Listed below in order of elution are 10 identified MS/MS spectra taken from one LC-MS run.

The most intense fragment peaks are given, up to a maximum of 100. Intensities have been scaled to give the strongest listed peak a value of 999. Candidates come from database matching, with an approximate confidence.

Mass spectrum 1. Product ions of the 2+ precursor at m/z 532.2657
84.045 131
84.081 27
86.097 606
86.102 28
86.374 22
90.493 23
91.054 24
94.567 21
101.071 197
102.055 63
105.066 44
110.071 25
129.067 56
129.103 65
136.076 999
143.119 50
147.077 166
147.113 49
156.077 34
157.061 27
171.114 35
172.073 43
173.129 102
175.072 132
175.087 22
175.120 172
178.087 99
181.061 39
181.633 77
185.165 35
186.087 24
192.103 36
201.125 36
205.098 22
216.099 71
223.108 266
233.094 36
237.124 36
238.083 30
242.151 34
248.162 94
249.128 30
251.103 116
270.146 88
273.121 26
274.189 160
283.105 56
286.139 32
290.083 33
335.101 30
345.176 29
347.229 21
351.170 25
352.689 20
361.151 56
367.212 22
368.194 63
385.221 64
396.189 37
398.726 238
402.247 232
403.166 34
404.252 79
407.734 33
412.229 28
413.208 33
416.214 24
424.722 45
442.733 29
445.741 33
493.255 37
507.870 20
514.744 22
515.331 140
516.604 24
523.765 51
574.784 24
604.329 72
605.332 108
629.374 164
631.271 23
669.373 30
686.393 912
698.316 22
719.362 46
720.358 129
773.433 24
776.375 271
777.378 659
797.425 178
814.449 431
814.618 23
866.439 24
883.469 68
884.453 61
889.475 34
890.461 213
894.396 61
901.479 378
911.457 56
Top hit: SSLGDAEGVTK - 95%
Modifications: none; Monoisotopic mass: 1062.5193 Da; Error: -2.3 ppm; Precursor neutral mass: 1062.517 Da; Residues whose order the peaks leave open: A6-E7
Labelled peaks: 84.045 [imm. E-H2O]; 84.081 [imm. K-NH3]; 86.097 [imm. L/I]; 102.055 [imm. E]; 129.103 [y(1)-H2O]; 147.077 [a(2)]; 147.113 [y(1)]; 157.061 [b(2)-H2O]; 175.072 [b(2)]; 248.162 [y(2)]; 270.146 [b(3)-H2O]; 345.176 [b(4)]; 347.229 [y(3)]; 404.252 [y(4)]; 604.329 [y(6)]; 719.362 [y(7)]; 776.375 [y(8)]; 889.475 [y(9)]

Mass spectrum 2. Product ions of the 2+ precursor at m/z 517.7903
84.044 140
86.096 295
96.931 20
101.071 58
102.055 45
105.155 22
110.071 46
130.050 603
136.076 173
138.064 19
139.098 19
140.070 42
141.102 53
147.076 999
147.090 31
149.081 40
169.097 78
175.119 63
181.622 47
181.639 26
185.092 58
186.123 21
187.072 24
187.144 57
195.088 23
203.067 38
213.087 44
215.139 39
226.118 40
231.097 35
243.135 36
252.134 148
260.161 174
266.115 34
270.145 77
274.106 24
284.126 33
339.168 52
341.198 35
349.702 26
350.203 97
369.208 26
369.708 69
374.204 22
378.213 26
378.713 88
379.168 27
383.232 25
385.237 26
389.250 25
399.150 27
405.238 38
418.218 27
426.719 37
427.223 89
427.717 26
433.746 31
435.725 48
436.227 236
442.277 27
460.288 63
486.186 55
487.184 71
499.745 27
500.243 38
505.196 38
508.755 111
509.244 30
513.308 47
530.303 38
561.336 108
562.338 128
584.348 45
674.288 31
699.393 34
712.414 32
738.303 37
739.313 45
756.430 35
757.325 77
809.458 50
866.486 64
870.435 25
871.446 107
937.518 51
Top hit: PAGPGAAAAPRV - 90%
Modifications: none; Monoisotopic mass: 1033.5669 Da; Error: -0.8 ppm; Precursor neutral mass: 1033.566 Da; Residues whose order the peaks leave open: G5-A6, A9-V12
Labelled peaks: 141.102 [a(2)]; 169.097 [b(2)]; 226.118 [b(3)]; 405.238 [y(9)++]; 433.746 [y(10)++]; 442.277 [y(4)]; 513.308 [y(5)]; 584.348 [y(6)]; 712.414 [y(8)]; 809.458 [y(9)]; 866.486 [y(10)]; 937.518 [y(11)]

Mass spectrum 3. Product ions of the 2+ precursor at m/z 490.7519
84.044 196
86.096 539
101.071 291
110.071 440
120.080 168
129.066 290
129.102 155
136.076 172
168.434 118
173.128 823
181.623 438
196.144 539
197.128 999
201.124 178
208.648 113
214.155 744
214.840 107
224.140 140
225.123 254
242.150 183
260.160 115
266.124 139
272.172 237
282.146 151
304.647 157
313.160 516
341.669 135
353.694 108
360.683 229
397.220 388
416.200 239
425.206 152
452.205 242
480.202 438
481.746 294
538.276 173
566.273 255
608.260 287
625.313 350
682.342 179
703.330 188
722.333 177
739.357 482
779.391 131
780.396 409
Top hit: QIGGPMHQL - 99%
Modifications: none; Monoisotopic mass: 979.4909 Da; Error: -1.7 ppm; Precursor neutral mass: 979.489 Da; Residues whose order the peaks leave open: Q1-I2, P5-M6
Labelled peaks: 84.044 [imm. Q-NH3]; 86.096 [imm. L/I]; 101.071 [a(1)]; 110.071 [imm. H]; 214.155 [a(2)]; 224.140 [b(2)-H2O]; 225.123 [b(2)-NH3]; 242.150 [b(2)]; 260.160 [y(2)]; 266.124 [internal HQ]; 282.146 [b(3)-NH3]; 304.647 [y(5)-NH3++]; 313.160 [y(5)++]; 341.669 [y(6)++]; 397.220 [y(3)]; 416.200 [b(8)-H2O++]; 425.206 [b(8)++]; 481.746 [parent-H2O++]; 566.273 [b(6)-H2O]; 625.313 [y(5)]; 703.330 [b(7)-H2O]; 722.333 [y(7)-NH3]; 739.357 [y(7)]

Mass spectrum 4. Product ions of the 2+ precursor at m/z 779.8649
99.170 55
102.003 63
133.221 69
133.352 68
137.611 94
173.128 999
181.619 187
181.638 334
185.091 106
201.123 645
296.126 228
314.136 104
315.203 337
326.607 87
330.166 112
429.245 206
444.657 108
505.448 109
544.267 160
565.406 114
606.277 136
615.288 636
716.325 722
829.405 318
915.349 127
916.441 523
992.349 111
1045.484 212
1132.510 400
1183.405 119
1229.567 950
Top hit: SLEPSESLGDDNPAK - 99%
Modifications: none; Monoisotopic mass: 1557.7158 Da; Error: -0.4 ppm; Precursor neutral mass: 1557.715 Da; Residues whose order the peaks leave open: S1-L2, G9-D10, P13-K15
Labelled peaks: 173.128 [a(2)]; 185.091 [internal PS]; 201.123 [b(2)]; 296.126 [internal EPS-H2O]; 314.136 [internal EPS]; 315.203 [y(3)]; 330.166 [b(3)]; 429.245 [y(4)]; 544.267 [y(5)]; 606.277 [y(12)-H2O++]; 615.288 [y(12)++]; 716.325 [y(7)]; 829.405 [y(8)]; 916.441 [y(9)]; 1045.484 [y(10)]; 1132.510 [y(11)]; 1229.567 [y(12)]

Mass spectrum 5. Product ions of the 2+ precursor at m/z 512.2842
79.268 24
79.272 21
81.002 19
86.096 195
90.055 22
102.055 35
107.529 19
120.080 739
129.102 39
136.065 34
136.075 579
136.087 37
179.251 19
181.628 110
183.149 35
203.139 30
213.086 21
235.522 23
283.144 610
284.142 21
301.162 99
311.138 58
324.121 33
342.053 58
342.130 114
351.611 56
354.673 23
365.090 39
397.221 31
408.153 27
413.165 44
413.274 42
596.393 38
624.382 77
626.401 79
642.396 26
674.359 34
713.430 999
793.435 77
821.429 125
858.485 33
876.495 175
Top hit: FYSGRPIIA - 99%
Modifications: none; Monoisotopic mass: 1022.5549 Da; Error: -1.0 ppm; Precursor neutral mass: 1022.554 Da; Residues whose order the peaks leave open: G4-R5
Labelled peaks: 86.096 [imm. L/I]; 90.055 [y(1)]; 120.080 [imm. F]; 136.075 [imm. Y]; 203.139 [y(2)]; 283.144 [a(2)]; 301.162 [internal SGR]; 311.138 [b(2)]; 354.673 [b(6)++]; 413.274 [y(4)]; 626.401 [y(6)]; 713.430 [y(7)]; 793.435 [a(7)]; 821.429 [b(7)]; 858.485 [y(8)-H2O]; 876.495 [y(8)]

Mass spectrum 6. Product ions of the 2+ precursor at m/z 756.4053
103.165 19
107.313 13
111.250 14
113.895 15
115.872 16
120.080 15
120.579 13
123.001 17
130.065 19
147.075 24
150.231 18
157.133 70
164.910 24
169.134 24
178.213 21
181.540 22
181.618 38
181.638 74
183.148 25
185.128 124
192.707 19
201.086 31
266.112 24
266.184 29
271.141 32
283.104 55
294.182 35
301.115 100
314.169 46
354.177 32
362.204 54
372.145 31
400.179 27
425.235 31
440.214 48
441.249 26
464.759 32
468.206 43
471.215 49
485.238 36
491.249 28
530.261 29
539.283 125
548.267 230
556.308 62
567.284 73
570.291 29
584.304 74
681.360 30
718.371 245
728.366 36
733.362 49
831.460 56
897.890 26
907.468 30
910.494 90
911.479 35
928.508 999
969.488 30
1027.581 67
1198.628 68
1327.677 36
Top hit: LAEGNVPIGIGENTK - 99%
Modifications: none; Monoisotopic mass: 1510.7991 Da; Error: -2.0 ppm; Precursor neutral mass: 1510.796 Da; Residues whose order the peaks leave open: L1-A2, G4-N5, G9-I10, N13-K15
Labelled peaks: 157.133 [a(2)]; 185.128 [b(2)]; 201.086 [internal AE]; 271.141 [internal GNV]; 283.104 [internal EGN-H2O]; 301.115 [internal EGN]; 314.169 [b(3)]; 362.204 [y(3)]; 464.759 [y(9)++]; 468.206 [b(5)-NH3]; 485.238 [b(5)]; 491.249 [y(4)]; 530.261 [y(5)-H2O]; 548.267 [y(5)]; 556.308 [a(6)]; 567.284 [b(6)-NH3]; 584.304 [b(6)]; 681.360 [b(7)]; 718.371 [y(7)]; 831.460 [y(8)]; 910.494 [y(9)-H2O]; 911.479 [y(9)-NH3]; 928.508 [y(9)]; 1027.581 [y(10)]; 1198.628 [y(12)]; 1327.677 [y(13)]

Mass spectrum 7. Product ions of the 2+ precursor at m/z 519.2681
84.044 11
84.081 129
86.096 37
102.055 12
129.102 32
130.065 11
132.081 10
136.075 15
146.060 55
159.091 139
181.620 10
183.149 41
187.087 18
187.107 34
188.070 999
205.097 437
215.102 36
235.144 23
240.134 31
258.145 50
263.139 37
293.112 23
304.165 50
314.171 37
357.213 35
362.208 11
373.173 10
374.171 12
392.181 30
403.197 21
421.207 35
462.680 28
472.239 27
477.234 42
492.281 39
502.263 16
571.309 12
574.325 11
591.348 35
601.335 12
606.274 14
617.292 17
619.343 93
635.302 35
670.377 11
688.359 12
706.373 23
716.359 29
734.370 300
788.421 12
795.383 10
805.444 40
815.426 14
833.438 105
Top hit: KEYVVDVW - 99%
Modifications: none; Monoisotopic mass: 1036.5229 Da; Error: -1.3 ppm; Precursor neutral mass: 1036.522 Da; Residues whose order the peaks leave open: K1-E2
Labelled peaks: 84.044 [imm. E-H2O]; 84.081 [imm. K-NH3]; 102.055 [imm. E]; 136.075 [imm. Y]; 159.091 [imm. W]; 187.087 [y(1)-H2O]; 187.107 [internal VD-CO]; 205.097 [y(1)]; 215.102 [internal VD]; 235.144 [internal YV-CO]; 240.134 [b(2)-H2O]; 258.145 [b(2)]; 263.139 [internal YV]; 293.112 [internal EY]; 304.165 [y(2)]; 314.171 [internal VVD]; 362.208 [internal YVV]; 374.171 [internal EYV-H2O]; 392.181 [internal EYV]; 403.197 [b(3)-H2O]; 421.207 [b(3)]; 477.234 [internal YVVD]; 502.263 [b(4)-H2O]; 591.348 [a(5)]; 601.335 [b(5)-H2O]; 619.343 [b(5)]; 706.373 [a(6)]; 716.359 [b(6)-H2O]; 734.370 [b(6)]; 805.444 [a(7)]; 815.426 [b(7)-H2O]; 833.438 [b(7)]

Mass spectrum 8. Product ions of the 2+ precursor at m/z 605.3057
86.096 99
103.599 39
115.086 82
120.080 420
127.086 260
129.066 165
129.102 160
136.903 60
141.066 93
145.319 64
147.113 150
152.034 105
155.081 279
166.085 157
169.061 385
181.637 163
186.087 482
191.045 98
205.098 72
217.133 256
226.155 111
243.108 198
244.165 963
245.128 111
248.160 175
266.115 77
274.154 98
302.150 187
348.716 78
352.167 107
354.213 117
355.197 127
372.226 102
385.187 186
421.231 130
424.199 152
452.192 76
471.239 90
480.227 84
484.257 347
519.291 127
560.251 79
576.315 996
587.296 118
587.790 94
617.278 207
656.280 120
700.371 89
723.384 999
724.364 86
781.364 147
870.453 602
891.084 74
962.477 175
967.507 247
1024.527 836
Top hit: GQGPFFGFQPK - 99%
Modifications: none; Monoisotopic mass: 1208.5978 Da; Error: -0.8 ppm; Precursor neutral mass: 1208.597 Da; Residues whose order the peaks leave open: G1-Q2
Labelled peaks: 120.080 [imm. F]; 127.086 [internal GP-CO]; 129.102 [y(1)-H2O]; 147.113 [y(1)]; 155.081 [internal GP]; 169.061 [b(2)-NH3]; 186.087 [b(2)]; 205.098 [internal FG]; 217.133 [internal PF-CO]; 226.155 [y(2)-H2O]; 243.108 [b(3)]; 244.165 [y(2)]; 245.128 [internal PF]; 302.150 [internal GPF]; 352.167 [internal FFG]; 354.213 [y(3)-H2O]; 355.197 [y(3)-NH3]; 372.226 [y(3)]; 480.227 [internal FGFQ]; 484.257 [y(8)++]; 519.291 [y(4)]; 576.315 [y(5)]; 617.278 [b(6)-NH3]; 723.384 [y(6)]; 870.453 [y(7)]; 967.507 [y(8)]; 1024.527 [y(9)]

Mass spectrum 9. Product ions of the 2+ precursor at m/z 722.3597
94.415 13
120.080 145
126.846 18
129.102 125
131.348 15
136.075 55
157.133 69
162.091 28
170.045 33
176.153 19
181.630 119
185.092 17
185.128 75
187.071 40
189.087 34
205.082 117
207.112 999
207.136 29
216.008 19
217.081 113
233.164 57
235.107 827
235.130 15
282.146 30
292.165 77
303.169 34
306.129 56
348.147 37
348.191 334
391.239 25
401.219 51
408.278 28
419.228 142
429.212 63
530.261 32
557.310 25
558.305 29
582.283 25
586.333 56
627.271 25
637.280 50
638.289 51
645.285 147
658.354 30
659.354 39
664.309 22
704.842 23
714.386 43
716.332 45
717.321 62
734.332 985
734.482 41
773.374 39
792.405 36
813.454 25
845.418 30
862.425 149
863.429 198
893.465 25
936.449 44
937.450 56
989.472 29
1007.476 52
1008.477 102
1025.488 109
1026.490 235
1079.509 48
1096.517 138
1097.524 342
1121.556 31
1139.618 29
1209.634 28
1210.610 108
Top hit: SFIAYKPPSFTDA - 99%
Modifications: none; Monoisotopic mass: 1442.7082 Da; Error: -2.3 ppm; Precursor neutral mass: 1442.705 Da; Residues whose order the peaks leave open: S1-F2, P8-F10, D12-A13
Labelled peaks: 120.080 [imm. F]; 136.075 [imm. Y]; 157.133 [internal IA-CO]; 185.092 [internal PS]; 185.128 [internal IA]; 187.071 [y(2)-H2O]; 189.087 [internal TD-CO]; 205.082 [y(2)]; 207.112 [a(2)]; 217.081 [internal TD]; 235.107 [b(2)]; 282.146 [internal PPS]; 292.165 [internal YK]; 306.129 [y(3)]; 348.191 [b(3)]; 401.219 [b(4)-H2O]; 419.228 [b(4)]; 429.212 [internal PPSF]; 530.261 [internal PPSFT]; 582.283 [b(5)]; 637.280 [y(6)]; 645.285 [internal PPSFTD]; 716.332 [y(7)-H2O]; 734.332 [y(7)]; 862.425 [y(8)]; 1007.476 [y(9)-H2O]; 1008.477 [y(9)-NH3]; 1025.488 [y(9)]; 1079.509 [y(10)-NH3]; 1096.517 [y(10)]; 1121.556 [b(10)-NH3]

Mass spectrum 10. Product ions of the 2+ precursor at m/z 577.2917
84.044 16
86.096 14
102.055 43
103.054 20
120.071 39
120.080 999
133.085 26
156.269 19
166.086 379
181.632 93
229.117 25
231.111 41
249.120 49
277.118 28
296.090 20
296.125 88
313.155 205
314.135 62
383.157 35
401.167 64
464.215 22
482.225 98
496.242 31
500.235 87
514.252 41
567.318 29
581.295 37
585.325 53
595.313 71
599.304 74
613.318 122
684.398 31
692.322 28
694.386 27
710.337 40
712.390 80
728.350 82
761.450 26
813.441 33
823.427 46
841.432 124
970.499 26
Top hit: LPSESVVEFF - 99%
Modifications: none; Monoisotopic mass: 1152.5703 Da; Error: -1.3 ppm; Precursor neutral mass: 1152.569 Da; Residues whose order the peaks leave open: L1-S5
Labelled peaks: 84.044 [imm. E-H2O]; 86.096 [imm. L/I]; 102.055 [imm. E]; 120.080 [imm. F]; 166.086 [y(1)]; 229.117 [internal VE]; 277.118 [internal EF]; 296.125 [internal PSE-H2O]; 313.155 [y(2)]; 314.135 [internal PSE]; 401.167 [internal PSES]; 496.242 [b(5)-H2O]; 500.235 [internal PSESV]; 514.252 [b(5)]; 585.325 [a(6)]; 595.313 [b(6)-H2O]; 599.304 [internal PSESVV]; 613.318 [b(6)]; 684.398 [a(7)]; 712.390 [b(7)]; 813.441 [a(8)]; 823.427 [b(8)-H2O]; 841.432 [b(8)]; 970.499 [b(9)-H2O]

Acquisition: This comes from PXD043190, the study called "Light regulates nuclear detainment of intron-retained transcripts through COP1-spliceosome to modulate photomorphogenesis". The sample originates from Arabidopsis thaliana. For digestion, trypsin was used. Fragmentation was carried out by HCD, with Orbitrap Fusion as the instrument.